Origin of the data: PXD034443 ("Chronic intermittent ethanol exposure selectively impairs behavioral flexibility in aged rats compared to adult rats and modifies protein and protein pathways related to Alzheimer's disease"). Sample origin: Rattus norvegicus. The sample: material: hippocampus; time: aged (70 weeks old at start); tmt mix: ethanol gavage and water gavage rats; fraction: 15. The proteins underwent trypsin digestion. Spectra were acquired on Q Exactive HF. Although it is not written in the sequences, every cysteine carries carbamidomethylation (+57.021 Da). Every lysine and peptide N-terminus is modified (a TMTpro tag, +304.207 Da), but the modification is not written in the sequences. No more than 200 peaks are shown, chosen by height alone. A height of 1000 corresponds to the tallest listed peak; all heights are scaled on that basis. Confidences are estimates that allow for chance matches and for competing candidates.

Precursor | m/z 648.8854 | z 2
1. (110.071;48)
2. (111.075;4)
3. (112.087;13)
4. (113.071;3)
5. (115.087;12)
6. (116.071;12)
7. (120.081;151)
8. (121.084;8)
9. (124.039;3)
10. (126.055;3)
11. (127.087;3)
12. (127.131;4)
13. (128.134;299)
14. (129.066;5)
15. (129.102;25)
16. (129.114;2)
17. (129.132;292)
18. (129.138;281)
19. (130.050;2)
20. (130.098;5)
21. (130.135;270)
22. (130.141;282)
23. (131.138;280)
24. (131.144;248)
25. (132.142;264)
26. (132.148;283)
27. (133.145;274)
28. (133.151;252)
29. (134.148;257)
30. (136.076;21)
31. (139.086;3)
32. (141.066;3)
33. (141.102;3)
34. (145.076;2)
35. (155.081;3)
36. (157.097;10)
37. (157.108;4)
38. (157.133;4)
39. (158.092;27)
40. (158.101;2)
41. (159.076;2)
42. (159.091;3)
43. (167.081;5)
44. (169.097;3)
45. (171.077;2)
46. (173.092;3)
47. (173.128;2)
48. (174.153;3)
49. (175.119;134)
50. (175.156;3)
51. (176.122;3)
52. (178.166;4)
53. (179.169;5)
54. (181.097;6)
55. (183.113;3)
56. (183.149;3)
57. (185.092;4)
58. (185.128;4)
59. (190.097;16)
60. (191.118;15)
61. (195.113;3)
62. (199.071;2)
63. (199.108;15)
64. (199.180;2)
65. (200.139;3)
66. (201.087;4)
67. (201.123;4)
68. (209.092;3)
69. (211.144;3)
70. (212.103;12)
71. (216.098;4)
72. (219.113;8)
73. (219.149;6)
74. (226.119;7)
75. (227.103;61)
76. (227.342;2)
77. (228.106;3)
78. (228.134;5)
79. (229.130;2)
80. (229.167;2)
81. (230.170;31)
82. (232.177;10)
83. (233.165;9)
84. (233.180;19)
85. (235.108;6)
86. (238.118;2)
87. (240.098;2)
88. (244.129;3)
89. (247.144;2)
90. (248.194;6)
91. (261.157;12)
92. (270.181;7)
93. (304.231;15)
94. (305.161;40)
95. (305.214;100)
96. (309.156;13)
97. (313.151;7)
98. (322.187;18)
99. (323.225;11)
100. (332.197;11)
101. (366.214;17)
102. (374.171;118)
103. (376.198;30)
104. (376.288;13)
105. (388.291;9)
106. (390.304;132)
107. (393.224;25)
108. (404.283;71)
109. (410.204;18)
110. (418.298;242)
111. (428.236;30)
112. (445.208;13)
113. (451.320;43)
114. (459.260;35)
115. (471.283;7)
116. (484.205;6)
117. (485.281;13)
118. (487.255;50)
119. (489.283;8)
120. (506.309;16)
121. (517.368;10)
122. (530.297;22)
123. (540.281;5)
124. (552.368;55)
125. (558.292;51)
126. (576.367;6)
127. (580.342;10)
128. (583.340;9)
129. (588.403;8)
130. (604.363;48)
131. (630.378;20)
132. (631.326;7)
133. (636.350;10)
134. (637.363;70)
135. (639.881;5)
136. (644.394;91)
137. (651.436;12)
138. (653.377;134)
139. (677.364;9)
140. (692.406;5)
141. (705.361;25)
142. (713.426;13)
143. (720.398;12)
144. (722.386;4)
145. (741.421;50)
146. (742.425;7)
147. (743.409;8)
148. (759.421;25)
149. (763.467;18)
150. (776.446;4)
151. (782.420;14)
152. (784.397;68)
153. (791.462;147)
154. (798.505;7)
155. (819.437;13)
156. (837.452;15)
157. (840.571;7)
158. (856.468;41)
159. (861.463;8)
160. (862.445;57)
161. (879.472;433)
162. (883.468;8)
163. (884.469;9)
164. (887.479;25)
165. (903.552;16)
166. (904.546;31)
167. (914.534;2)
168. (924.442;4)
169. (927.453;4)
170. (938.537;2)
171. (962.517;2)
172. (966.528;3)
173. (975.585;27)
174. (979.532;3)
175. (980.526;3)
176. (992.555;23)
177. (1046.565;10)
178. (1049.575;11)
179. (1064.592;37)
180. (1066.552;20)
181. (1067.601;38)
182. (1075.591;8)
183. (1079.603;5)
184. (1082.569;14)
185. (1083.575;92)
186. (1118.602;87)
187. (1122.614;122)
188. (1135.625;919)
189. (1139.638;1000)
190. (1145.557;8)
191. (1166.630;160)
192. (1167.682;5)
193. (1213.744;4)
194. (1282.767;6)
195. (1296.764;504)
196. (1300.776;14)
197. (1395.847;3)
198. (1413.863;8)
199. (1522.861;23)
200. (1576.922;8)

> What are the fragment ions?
{"175.119": "y1", "322.187": "y2", "393.224": "y3", "506.309": "y4", "653.377": "y5", "782.420": "y6", "879.472": "y7", "418.298": "b1", "644.394": "b3", "791.462": "b4", "904.546": "b5", "975.585": "b6", "157.108": "y1-H2O", "158.092": "y1-NH3", "305.161": "y2-NH3", "376.198": "y3-NH3", "489.283": "y4-NH3", "636.350": "y5-NH3", "861.463": "y7-H2O", "862.445": "y7-NH3", "390.304": "a1", "763.467": "a4", "639.881": "p-H2O^2+", "1296.764": "p", "332.197": "internal FIA", "374.171": "internal PEF", "487.255": "internal PEFI", "558.292": "internal PEFIA", "705.361": "internal PEFIAF", "112.087": "R-NH3 immonium", "120.081": "F immonium", "129.114": "R immonium", "305.214": "cleaved tag", "127.131": "reporter", "128.134": "reporter", "129.132": "reporter", "129.138": "reporter", "130.135": "reporter", "130.141": "reporter", "131.138": "reporter", "131.144": "reporter", "132.142": "reporter", "132.148": "reporter", "133.145": "reporter", "133.151": "reporter", "134.148": "reporter", "121.084": "F immonium M+1", "176.122": "y1 M+1"}

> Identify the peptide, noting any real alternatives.
IPEFIAFR (0.99)